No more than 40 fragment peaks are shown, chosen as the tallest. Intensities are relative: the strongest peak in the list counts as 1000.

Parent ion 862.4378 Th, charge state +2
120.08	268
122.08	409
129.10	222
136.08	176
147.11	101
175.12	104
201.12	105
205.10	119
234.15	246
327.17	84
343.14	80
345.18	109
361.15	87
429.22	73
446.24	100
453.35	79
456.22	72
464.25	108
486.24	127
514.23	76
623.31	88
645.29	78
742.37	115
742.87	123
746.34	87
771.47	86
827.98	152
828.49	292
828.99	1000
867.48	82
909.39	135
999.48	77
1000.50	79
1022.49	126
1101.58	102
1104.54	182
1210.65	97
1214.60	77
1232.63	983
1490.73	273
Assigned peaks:
120.08,imm F
129.10,y1-H2O
136.08,imm Y
147.11,y1
205.10,b2
234.15,y2
345.18,internal-GSSL
361.15,b4-H2O
645.29,y5
746.34,y6
909.39,y7
1022.49,y8
1232.63,y10
1490.73,b13
Proposed sequence: FGSSLPIIYTPYESK plus a sodium ion in place of a proton (+21.982 Da), site not determined (0.90)
Source protein: Vitellogenin domain-containing protein (IscW_ISCW004526, B7PH02)
Organism: Ixodes scapularis

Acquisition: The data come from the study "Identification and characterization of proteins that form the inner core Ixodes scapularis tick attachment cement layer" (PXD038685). Organisms in this study: Ixodes scapularis and Oryctolagus cuniculus. Experimental condition: extract: urea protein extract, trypsin digest. Digestion of the proteins employed trypsin. Run on Q Exactive HF.